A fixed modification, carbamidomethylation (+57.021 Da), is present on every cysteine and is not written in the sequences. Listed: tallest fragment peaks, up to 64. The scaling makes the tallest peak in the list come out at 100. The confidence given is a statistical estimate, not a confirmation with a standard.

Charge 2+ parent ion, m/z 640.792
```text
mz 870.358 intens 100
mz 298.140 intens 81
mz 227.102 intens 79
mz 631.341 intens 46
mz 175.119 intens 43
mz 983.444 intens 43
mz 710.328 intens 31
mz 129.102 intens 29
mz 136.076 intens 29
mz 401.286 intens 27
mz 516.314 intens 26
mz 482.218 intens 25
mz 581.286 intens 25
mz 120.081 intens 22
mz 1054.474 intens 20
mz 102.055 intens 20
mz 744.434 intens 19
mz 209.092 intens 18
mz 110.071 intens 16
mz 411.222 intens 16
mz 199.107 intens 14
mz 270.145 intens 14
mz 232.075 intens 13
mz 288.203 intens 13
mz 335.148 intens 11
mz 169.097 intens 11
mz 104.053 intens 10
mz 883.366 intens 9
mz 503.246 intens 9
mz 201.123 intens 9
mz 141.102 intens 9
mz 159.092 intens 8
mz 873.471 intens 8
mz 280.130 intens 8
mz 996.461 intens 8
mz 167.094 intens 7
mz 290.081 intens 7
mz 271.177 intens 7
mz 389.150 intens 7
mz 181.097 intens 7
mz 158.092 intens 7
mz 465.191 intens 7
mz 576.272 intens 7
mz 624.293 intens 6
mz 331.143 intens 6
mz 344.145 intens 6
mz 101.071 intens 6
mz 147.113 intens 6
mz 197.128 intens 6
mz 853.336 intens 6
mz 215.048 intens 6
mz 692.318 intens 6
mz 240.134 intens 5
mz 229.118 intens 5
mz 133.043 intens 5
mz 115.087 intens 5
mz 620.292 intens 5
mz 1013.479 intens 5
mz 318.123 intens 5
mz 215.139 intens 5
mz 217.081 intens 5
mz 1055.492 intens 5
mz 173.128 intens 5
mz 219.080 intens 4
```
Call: (+27.99)-TPALCEVFCR
Chance of being right: 0.90
Mods: formylation on the N-terminus; Formula: C54H85N15O17S2; Matched intensity: 64%; Protein match: Glutathione hydrolase 1 proenzyme (Ggt1, Q60928); Position in protein: 187-196; Organism: Mus musculus; Order not fixed by the main ion series: none
Peak labels: 102.055: a1; 120.081: imm F; 133.043: imm C(cam); 141.102: int PA-CO; 158.092: y1-NH3; 169.097: int PA; 175.119: y1; 199.107: a2; 201.123: int EV-CO; 209.092: b2-H2O; 227.102: b2; 229.118: int EV; 270.145: a3; 280.130: b3-H2O; 290.081: int CE; 298.140: b3; 318.123: y2-NH3; 335.148: y2; 389.150: int CEV; 411.222: b4; 465.191: y3-NH3; 482.218: y3; 576.272: y9^2; 581.286: y4; 692.318: y5-H2O; 710.328: y5; 853.336: y6-NH3; 870.358: y6; 983.444: y7; 1054.474: y8

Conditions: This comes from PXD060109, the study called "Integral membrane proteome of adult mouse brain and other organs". The sample comes from Mus musculus. The proteins had been digested by trypsin.